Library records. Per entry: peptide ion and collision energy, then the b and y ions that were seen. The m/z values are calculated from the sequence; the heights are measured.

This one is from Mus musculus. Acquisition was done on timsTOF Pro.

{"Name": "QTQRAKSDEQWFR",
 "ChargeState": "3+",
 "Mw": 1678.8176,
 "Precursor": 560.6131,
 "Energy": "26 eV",
 "masses": [1095.52, 1044.51, 967.43, 915.46, 880.39, 800.44, 776.39, 765.37, 753.36, 725.86, 713.41, 679.83, 661.83, 636.33, 586.79, 585.31, 583.78, 548.26, 522.76, 514.27, 508.27, 458.24, 440.70, 400.72, 358.17, 357.21, 322.19, 318.67],
 "heights": [8, 23, 100, 31, 34, 22, 37, 35, 21, 80, 26, 45, 26, 71, 28, 38, 40, 31, 72, 34, 97, 29, 32, 32, 33, 42, 26, 46],
 "ann": ["y8", "b9", "y7", "b8", "y6", "b7", "y12^2+", "y5", "b12^2+", "y11^2+", "b6", "b11^2+", "y10^2+", "y4", "b10^2+", "b5", "y9^2+", "y8^2+", "b9^2+", "b4", "y3", "b8^2+", "y6^2+", "b7^2+", "b3", "b6^2+", "y2", "y4^2+"]}

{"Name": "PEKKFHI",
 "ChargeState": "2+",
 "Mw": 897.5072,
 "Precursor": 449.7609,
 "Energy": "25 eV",
 "masses": [801.46, 767.42, 672.42, 630.36, 544.32, 483.29, 416.23, 355.20],
 "heights": [12, 49, 61, 73, 100, 45, 92, 66],
 "ann": ["y6", "b6", "y5", "b5", "y4", "b4", "y3", "b3"]}

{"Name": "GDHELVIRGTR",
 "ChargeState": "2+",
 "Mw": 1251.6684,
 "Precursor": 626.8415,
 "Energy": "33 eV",
 "masses": [1078.56, 943.57, 920.49, 814.53, 764.39, 701.44, 651.31, 602.37, 552.24, 439.16, 333.19, 310.11],
 "heights": [51, 25, 21, 62, 32, 61, 57, 54, 51, 100, 41, 54],
 "ann": ["b10", "y8", "b8", "y7", "b7", "y6", "b6", "y5", "b5", "b4", "y3", "b3"]}

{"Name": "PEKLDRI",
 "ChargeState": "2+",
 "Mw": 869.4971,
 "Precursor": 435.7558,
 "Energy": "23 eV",
 "masses": [773.45, 739.41, 644.41, 583.31, 516.31, 468.28, 403.23, 355.20],
 "heights": [100, 4, 83, 12, 58, 8, 44, 12],
 "ann": ["y6", "b6", "y5", "b5", "y4", "b4", "y3", "b3"]}

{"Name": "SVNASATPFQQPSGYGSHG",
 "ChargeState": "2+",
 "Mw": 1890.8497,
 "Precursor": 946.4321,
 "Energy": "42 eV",
 "masses": [889.38, 875.43, 761.32, 631.30, 577.24, 530.26, 372.19, 301.15],
 "heights": [26, 76, 88, 66, 40, 27, 61, 100],
 "ann": ["y9", "b9", "y8", "b7", "y6", "b6", "b4", "b3"]}

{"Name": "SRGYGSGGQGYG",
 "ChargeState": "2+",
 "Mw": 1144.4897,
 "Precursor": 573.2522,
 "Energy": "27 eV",
 "masses": [1058.46, 907.40, 850.38, 845.34, 722.32, 665.30, 625.26, 608.28, 521.25, 481.20, 464.23, 296.12],
 "heights": [53, 100, 59, 43, 98, 61, 28, 69, 29, 37, 57, 76],
 "ann": ["y11", "b10", "b9", "y9", "b8", "b7", "y7", "b6", "b5", "y5", "b4", "y3"]}

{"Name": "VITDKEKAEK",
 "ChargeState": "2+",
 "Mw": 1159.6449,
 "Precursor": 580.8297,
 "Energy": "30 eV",
 "masses": [1061.58, 1014.55, 948.50, 885.50, 847.45, 814.47, 732.43, 686.37, 604.33, 557.33, 475.29, 429.23, 347.19, 314.21],
 "heights": [36, 37, 92, 64, 100, 49, 25, 47, 57, 68, 27, 65, 72, 87],
 "ann": ["y9", "b9", "y8", "b8", "y7", "b7", "y6", "b6", "y5", "b5", "y4", "b4", "y3", "b3"]}

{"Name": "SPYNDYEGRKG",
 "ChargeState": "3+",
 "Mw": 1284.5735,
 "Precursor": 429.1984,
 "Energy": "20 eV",
 "masses": [938.43, 824.39, 709.36, 599.78, 577.23, 551.25, 546.30, 469.72, 417.26, 412.70],
 "heights": [14, 44, 7, 40, 42, 100, 31, 75, 96, 37],
 "ann": ["y8", "y7", "y6", "y10^2+", "b5", "y9^2+", "y5", "y8^2+", "y4", "y7^2+"]}

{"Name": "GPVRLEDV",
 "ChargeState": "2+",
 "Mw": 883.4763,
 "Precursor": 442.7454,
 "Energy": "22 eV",
 "masses": [767.40, 730.41, 652.38, 631.34, 523.34, 410.25],
 "heights": [100, 52, 96, 22, 81, 44],
 "ann": ["b7", "y6", "b6", "y5", "b5", "b4"]}

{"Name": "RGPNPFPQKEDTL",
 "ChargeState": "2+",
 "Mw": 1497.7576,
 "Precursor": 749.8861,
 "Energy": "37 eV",
 "masses": [1074.55, 1022.55, 977.49, 894.46, 830.43, 766.40, 733.37, 669.35, 605.31, 522.28, 477.22, 425.23],
 "heights": [16, 5, 6, 32, 75, 20, 31, 100, 56, 21, 53, 41],
 "ann": ["y9", "b9", "y8", "b8", "y7", "b7", "y6", "b6", "y5", "b5", "y4", "b4"]}

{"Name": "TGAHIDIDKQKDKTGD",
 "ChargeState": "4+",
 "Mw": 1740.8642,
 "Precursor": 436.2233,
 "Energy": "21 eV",
 "masses": [1034.51, 791.39, 688.36, 663.33, 631.81, 604.33, 595.28, 574.30, 535.24, 517.76, 412.20, 367.17],
 "heights": [19, 85, 67, 79, 100, 42, 43, 45, 82, 90, 76, 59],
 "ann": ["y9", "y7", "y12^2+", "y6", "y11^2+", "b11^2+", "b6", "y10^2+", "y5", "y9^2+", "b8^2+", "b4"]}

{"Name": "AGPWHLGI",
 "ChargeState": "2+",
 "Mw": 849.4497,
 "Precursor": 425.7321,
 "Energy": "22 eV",
 "masses": [779.42, 722.40, 719.36, 662.34, 625.35, 549.26, 439.27, 302.21],
 "heights": [31, 100, 35, 31, 49, 32, 33, 26],
 "ann": ["y7", "y6", "b7", "b6", "y5", "b5", "y4", "y3"]}

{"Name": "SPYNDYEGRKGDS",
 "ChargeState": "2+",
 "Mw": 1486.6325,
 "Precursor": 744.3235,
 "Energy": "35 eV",
 "masses": [1082.45, 1026.45, 911.42, 869.33, 748.36, 740.29, 619.32, 577.23, 562.29, 462.20, 406.19, 348.16],
 "heights": [42, 33, 44, 23, 59, 75, 45, 100, 29, 63, 28, 94],
 "ann": ["b9", "y9", "y8", "b7", "y7", "b6", "y6", "b5", "y5", "b4", "y4", "b3"]}